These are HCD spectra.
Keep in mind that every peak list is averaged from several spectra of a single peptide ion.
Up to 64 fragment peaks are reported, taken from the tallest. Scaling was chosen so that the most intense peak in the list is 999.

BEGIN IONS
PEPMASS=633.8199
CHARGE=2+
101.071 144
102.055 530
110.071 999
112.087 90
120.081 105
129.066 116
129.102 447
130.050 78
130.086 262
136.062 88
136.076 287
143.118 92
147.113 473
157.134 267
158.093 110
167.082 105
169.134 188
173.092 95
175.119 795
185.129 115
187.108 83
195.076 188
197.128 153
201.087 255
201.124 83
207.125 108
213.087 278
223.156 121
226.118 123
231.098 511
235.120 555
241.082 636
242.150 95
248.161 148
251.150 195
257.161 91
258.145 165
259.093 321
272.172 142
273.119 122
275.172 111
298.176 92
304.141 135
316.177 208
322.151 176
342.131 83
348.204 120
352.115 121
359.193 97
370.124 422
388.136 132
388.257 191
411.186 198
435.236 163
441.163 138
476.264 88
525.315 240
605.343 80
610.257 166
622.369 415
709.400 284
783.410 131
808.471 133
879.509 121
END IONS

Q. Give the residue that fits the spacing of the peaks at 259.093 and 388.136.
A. Subtraction gives 129.043, which matches the residue mass of glutamate (E) (129.043).

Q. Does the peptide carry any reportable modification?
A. The answer is no.

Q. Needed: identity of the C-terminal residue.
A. Residue: lysine (K).

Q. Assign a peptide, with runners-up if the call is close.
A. EEEAVSPHLQK (high, 99%)

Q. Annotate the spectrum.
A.
imm Q: 101.071
a1: 102.055
imm H: 110.071
y1-H2O: 129.102
y1-NH3: 130.086
y1: 147.113
int(EA-CO): 173.092
int(VS): 187.108
int(EA): 201.087
int(PH-CO): 207.125
int(HL-CO): 223.156
a2: 231.098
int(PH): 235.120
b2-H2O: 241.082
int(LQ): 242.150
int(HL): 251.150
y2-H2O: 257.161
y2-NH3: 258.145
b2: 259.093
y2: 275.172
int(SPH-H2O): 304.141
int(SPH): 322.151
int(PHL): 348.204
b3-H2O: 370.124
b3: 388.136
y3: 388.257
int(SPHL): 435.236
b4-H2O: 441.163
int(PHLQ): 476.264
y4: 525.315
y5-NH3: 605.343
y5: 622.369
y6: 709.400
y7: 808.471
y8: 879.509

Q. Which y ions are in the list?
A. y1, y2, y3, y4, y5, y6, y7 and y8.

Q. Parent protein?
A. Ribosomal large subunit pseudouridine synthase C (rluC, P0AA39), residues 77 to 87.

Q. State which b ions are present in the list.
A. b2 and b3.